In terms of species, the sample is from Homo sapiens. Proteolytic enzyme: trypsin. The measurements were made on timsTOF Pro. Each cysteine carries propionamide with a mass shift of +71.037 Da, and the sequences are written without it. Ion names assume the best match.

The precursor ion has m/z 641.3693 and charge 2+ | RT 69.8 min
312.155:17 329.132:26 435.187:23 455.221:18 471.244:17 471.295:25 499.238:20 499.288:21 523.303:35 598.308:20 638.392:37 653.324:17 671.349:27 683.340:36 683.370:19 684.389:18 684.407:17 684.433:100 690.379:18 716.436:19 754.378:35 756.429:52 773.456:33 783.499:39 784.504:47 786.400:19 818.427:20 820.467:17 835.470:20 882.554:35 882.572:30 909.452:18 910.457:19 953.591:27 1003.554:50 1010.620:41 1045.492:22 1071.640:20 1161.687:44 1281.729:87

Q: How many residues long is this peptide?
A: Residue count: 12.

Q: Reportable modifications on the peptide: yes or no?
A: Nope.

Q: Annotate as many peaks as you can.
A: y6 (684.433); y7 (783.499); y8 (882.572); y9 (953.591); y10 (1010.620); b3 (329.132); b5 (499.238); b6 (598.308); b9 (909.452); a5 (471.244); parent (1281.729); int. PVD (312.155); b9 13C (910.457)

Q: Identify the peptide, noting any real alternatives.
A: CPGAVVPVDLLK - 0.99

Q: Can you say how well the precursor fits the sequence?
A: The mass error is +6.1 ppm, as the calculated m/z is 641.3654.

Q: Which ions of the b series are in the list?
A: b3, b5, b6 and b9.

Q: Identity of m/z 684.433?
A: The peak at m/z 684.433 is y6: the last 6 residues (PVDLLK), charge 1+.